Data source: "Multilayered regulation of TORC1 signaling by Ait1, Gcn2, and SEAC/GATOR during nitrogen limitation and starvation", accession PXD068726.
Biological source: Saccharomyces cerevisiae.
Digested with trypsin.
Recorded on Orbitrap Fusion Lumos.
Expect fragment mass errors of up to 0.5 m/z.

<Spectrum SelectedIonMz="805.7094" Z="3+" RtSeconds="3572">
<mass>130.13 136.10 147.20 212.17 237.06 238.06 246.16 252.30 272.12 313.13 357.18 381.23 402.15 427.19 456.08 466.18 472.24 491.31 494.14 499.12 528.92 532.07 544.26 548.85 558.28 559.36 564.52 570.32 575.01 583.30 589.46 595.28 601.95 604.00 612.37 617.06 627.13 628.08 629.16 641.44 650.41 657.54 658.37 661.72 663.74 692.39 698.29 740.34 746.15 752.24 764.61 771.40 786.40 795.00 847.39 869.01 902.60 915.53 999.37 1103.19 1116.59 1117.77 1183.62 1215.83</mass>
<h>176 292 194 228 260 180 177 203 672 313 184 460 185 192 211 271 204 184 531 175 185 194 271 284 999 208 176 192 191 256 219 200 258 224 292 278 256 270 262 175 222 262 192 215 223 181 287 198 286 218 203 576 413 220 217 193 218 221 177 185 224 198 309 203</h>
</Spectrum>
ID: HNEIYNNNNSVSNENNPSQVK
Match confidence: very strong, 99%
Formula: C98H151N33O39
Intensity explained: 37%
Backbone bonds with an ion: 13 of 20
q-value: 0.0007
Protein: APC/C-CDH1 modulator 1 (ACM1, Q08981)
Residues whose order the peaks leave open: H1-N2, N9-S10, S12-N13, P17-Q19
Ion assignments:
y1-NH3	130.13
Y immonium	136.10
y1	147.20
y2	246.16
b2	252.30
y3-NH3	357.18
b3	381.23
b4	494.14
y5	558.28
y5 13C	559.36
b11-H2O++	641.44
b11++	650.41
b5	657.54
b6	771.40
y7	786.40
y8	915.53
b8	999.37
y10	1116.59
y10 13C	1117.77
y11	1215.83